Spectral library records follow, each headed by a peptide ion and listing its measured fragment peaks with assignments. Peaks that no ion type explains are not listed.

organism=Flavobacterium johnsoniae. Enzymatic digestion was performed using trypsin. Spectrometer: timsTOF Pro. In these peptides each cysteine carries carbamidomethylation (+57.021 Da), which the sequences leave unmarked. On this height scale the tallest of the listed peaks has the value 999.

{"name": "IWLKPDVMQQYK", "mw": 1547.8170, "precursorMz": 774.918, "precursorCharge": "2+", "mz": [300.173, 310.175, 413.256, 548.281, 568.800, 571.261, 697.327, 718.383, 796.404, 1008.486, 1094.564, 1136.577, 1249.667, 1402.727, 1548.824], "height": [24, 44, 70, 30, 39, 18, 21, 29, 14, 218, 17, 11, 30, 10, 999], "annotation": ["b2", "y2", "b3", "y4-H2O", "y9++", "int(PDVMQ)", "y5", "y11++", "y6", "y8", "b9-NH3", "y9", "y10", "b11", "p"]}
ID confidence: 0.99